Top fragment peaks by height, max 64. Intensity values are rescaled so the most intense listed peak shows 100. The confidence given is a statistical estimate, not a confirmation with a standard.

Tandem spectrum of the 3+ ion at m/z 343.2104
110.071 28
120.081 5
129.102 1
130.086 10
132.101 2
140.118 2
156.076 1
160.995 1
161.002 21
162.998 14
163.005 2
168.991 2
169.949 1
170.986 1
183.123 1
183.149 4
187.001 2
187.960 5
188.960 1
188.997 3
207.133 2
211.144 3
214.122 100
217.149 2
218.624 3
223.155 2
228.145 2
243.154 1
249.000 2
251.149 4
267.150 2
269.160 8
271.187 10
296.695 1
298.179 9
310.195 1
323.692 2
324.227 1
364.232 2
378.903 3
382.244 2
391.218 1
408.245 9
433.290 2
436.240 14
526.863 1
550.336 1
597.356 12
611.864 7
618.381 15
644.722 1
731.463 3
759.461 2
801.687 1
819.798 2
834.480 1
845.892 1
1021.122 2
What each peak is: 132.101 = y1 +L | 269.160 = y2 +H | 382.244 = y3 +L | 296.695 = y5²⁺ +PL | 228.145 = b2 +RA | 436.240 = b4 +AH | 218.624 = b4²⁺ | 267.150 = b5²⁺ +P | 323.692 = b6²⁺ +L | 759.461 = b7 +L | 251.149 = y2-H2O | 364.232 = y3-H2O | 271.187 = a3 | 408.245 = a4 | 731.463 = a7 | 324.227 = internal-PLL | 110.071 = imm. H
First choice: RAAHPLLHL (99%)
PTMs: none
Theoretical neutral mass: 1026.6087 Da
Mass error: +0.7 ppm
Share of listed intensity explained: 27%
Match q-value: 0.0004
Residues the ladder does not order: R1-A2, A3-H4

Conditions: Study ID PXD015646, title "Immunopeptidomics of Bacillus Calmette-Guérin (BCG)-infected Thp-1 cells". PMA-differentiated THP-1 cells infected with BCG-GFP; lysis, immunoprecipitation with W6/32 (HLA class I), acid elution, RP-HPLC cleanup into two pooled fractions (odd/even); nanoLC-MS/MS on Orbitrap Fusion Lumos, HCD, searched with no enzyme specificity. Experimental condition: organism: Homo sapiens infected with Mycobacterium bovis BCG; strain: THP-1; material: macrophage-like cells (PMA-differentiated); treatment: infection with BCG-GFP; extract: HLA class I-bound peptides (W6/32 immunoprecipitation); fraction: pooled odd HPLC fractions. Peptides analyzed as is, no protease digest. What were the spectra measured on? Orbitrap Fusion Lumos.